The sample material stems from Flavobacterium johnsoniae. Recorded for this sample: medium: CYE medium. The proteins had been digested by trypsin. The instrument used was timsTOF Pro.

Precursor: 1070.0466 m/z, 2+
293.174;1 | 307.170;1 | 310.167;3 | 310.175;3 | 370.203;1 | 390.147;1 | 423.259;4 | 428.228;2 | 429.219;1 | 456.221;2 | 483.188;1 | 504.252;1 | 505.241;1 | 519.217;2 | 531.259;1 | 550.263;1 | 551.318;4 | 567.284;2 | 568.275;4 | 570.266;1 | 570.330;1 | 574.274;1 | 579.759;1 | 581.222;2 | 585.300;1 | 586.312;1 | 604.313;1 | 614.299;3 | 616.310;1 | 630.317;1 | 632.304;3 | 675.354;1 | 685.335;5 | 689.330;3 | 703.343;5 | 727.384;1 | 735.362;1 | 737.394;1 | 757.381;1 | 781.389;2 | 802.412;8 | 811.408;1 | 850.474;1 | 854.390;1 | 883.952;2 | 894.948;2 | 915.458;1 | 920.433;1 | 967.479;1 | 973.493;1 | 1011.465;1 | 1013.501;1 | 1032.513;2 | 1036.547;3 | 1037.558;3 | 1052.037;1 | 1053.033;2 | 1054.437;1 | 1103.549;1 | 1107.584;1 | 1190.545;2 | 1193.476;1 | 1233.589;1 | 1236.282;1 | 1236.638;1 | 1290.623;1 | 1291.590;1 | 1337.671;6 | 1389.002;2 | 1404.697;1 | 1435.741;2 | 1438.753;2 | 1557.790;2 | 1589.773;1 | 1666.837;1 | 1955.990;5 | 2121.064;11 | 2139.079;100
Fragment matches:
- 310.175: y(2)
- 423.259: y(3)
- 551.318: y(4)
- 737.394: y(5)
- 850.474: y(6)
- 1036.547: y(8)
- 1107.584: y(9)
- 1337.671: y(11)
- 883.952: y(16)^2
- 1013.501: y(19)^2
- 531.259: b(6)
- 632.304: b(7)
- 703.343: b(8)
- 802.412: b(9)
- 1103.549: b(12)
- 614.299: b(7)-H2O
- 685.335: b(8)-H2O
- 604.313: a(7)
- 675.354: a(8)
- 2139.079: prec
- 428.228: internal LWQ
- 1037.558: y(8) M+1
Ranking:
- LAGMTGTAVTEAGELWQIYK: 0.99
Modifications: none; Chemical formula: C96H151N23O30S; Monoisotopic mass: 2138.0718 Da; Error: +3.2 ppm; Matched intensity: 62%; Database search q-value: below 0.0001; Neutral mass: 2138.079 Da; Residues whose order the peaks leave open: A2-M4, T5-G6, T10-E11, G13-E14, Y19-K20